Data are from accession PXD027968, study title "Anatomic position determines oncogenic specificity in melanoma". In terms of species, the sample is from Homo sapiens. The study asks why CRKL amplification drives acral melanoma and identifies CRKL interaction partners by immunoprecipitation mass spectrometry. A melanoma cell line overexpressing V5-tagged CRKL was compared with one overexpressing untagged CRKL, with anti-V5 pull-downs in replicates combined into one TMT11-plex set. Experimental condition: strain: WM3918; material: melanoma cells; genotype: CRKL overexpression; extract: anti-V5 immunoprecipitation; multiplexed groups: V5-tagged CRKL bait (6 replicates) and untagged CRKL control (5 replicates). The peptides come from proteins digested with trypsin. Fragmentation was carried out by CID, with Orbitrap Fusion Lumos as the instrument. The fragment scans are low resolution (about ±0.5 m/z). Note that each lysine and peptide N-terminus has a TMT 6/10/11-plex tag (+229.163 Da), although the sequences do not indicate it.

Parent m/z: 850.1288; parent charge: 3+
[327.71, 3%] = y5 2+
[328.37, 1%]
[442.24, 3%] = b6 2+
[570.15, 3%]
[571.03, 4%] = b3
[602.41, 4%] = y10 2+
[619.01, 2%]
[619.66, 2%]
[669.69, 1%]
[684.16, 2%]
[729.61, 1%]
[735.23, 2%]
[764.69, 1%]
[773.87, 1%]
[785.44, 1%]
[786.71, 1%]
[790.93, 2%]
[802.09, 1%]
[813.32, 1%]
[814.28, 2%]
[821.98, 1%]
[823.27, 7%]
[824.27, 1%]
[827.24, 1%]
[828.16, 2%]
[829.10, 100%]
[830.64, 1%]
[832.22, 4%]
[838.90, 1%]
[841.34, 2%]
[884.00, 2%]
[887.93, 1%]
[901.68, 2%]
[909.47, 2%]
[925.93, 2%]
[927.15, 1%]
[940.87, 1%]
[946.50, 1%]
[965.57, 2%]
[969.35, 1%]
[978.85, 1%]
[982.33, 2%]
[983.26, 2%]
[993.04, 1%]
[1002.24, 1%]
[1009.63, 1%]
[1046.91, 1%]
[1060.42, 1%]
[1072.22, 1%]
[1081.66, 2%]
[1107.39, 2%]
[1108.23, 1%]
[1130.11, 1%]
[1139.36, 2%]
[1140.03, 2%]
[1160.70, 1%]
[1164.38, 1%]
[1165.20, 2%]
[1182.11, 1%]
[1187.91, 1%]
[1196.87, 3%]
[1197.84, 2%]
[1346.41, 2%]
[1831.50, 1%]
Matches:
* LNNLQAVFTDLSSM[Oxidation]DLIRPR | 90%
Mods: oxidation on M14
Calculated monoisotopic mass: 2547.3682 Da
Precursor mass error: -1.4 ppm
Protein: Dedicator of cytokinesis protein 5 (DOCK5, Q9H7D0)
Location: 274-293
Taxon: Homo sapiens
Observed mass: 2547.365 Da
Residues the ladder does not order: L1-N3, L4-A6, V7-D10, L11-D15, L16-R20